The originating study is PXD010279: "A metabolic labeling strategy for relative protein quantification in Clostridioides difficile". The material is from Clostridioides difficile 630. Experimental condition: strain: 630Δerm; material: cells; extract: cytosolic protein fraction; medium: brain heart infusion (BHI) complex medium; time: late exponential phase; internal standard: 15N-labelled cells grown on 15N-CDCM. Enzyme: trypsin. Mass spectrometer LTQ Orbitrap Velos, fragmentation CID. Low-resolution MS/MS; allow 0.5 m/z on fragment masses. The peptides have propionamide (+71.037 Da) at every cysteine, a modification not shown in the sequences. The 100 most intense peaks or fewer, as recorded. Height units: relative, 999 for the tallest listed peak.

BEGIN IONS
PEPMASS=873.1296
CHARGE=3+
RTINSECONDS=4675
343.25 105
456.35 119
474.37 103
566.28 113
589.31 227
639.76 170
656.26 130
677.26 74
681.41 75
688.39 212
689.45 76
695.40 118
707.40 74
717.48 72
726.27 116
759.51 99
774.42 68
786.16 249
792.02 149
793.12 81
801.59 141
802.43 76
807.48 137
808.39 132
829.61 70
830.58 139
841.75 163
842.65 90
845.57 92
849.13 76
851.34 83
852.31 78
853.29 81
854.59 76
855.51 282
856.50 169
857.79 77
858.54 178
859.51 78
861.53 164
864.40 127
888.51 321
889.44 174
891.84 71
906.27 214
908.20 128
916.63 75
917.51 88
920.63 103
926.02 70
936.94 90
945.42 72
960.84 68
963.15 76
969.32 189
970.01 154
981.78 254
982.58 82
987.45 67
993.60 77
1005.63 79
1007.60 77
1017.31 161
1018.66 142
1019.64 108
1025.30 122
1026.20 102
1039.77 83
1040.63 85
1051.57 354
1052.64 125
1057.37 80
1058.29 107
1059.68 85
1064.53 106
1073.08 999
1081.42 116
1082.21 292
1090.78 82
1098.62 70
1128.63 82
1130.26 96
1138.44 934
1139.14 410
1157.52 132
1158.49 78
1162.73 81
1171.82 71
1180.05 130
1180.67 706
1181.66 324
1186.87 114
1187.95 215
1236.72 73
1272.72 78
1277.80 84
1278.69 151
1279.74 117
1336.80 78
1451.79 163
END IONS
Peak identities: 343.25 y3 | 456.35 y4 | 656.26 y6 | 969.32 y18^2 | 1082.21 y20^2 | 681.41 b6 | 1039.77 b10 | 759.51 b14^2 | 981.78 b18^2 | 1186.87 b22^2 | 1025.30 b19^2 or y19^2 | 1138.44 b21^2 or y21^2
ID: MIPILLGMGLDEFSM[Oxidation]SPISILPAR
Conf.: 0.80
Precursor neutral mass: 2616.367 Da